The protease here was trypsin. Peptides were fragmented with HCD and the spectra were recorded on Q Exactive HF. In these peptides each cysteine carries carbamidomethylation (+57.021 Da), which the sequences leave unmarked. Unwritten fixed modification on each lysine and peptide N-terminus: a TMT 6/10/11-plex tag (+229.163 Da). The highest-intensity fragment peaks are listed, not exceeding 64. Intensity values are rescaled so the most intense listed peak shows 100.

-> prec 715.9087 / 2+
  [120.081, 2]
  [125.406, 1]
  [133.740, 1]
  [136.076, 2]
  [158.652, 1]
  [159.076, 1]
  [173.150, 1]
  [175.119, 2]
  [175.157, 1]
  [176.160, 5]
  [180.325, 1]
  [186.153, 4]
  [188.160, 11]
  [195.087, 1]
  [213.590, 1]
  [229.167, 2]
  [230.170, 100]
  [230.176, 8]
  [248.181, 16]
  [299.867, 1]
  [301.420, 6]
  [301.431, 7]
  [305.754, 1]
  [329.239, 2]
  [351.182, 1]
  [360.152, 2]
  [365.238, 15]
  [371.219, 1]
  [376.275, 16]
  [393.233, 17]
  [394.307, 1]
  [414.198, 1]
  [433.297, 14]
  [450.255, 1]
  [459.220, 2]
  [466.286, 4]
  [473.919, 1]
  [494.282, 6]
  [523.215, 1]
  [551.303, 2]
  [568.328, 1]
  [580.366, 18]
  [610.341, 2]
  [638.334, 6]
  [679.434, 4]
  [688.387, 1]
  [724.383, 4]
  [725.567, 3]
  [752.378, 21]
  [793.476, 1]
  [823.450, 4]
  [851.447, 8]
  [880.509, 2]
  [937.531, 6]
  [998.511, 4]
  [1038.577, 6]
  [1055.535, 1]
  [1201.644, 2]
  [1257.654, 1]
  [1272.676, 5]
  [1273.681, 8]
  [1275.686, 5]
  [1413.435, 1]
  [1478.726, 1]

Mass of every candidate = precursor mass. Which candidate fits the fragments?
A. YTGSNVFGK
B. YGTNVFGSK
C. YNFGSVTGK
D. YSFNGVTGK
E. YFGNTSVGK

The answer is A, YTGSNVFGK.

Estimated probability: 0.99
Peak annotations: y1 +K = 376.275, y2 +G = 433.297, y3 +F = 580.366, y4 +V = 679.434, y5 +N = 793.476, y6 +S = 880.509, y7 +G = 937.531, y8 +T = 1038.577, b1 +Y = 393.233, b2 +T = 494.282, b3 +G = 551.303, b4 +S = 638.334, b5 +N = 752.378, b6 +V = 851.447, b7 +F = 998.511, b8 +G = 1055.535, a1 = 365.238, a2 = 466.286, a4 = 610.341, a5 = 724.383, a6 = 823.450, TG internal = 159.076, TGSN internal = 360.152, F immonium = 120.081, Y immonium = 136.076, cleaved tag = 230.170